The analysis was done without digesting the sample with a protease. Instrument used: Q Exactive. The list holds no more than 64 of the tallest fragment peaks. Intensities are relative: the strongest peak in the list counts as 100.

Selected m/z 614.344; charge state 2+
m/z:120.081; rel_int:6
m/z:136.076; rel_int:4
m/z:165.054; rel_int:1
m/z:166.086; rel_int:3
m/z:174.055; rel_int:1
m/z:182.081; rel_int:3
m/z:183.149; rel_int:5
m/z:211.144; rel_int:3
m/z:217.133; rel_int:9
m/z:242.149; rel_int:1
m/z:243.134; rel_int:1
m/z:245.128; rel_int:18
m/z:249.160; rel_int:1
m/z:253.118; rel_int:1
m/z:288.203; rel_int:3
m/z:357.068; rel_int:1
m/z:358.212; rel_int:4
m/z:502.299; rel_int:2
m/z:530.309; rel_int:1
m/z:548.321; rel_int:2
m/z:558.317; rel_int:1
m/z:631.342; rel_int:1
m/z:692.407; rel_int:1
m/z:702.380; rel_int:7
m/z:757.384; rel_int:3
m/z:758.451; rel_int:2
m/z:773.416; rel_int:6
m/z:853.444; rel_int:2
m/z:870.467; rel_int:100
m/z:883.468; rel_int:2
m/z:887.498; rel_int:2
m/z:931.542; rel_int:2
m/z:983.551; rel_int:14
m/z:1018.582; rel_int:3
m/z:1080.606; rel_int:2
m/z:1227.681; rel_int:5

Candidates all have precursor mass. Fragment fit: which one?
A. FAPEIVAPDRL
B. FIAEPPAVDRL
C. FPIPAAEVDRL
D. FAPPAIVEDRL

Which one? C, FPIPAAEVDRL. In terms of matched b and y ions, the counts are 2 for A, 3 for B, 10 for C and 3 for D.

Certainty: 0.99
Matched peaks: 288.203 -> y2+ | 502.299 -> y4+ | 631.342 -> y5+ | 702.380 -> y6+ | 773.416 -> y7+ | 870.467 -> y8+ | 983.551 -> y9+ | 1080.606 -> y10+ | 245.128 -> b2+ | 358.212 -> b3+ | 853.444 -> y8-NH3+ | 217.133 -> a2+ | 1227.681 -> p+ | 183.149 -> internal PI-CO | 211.144 -> internal PI | 120.081 -> F immonium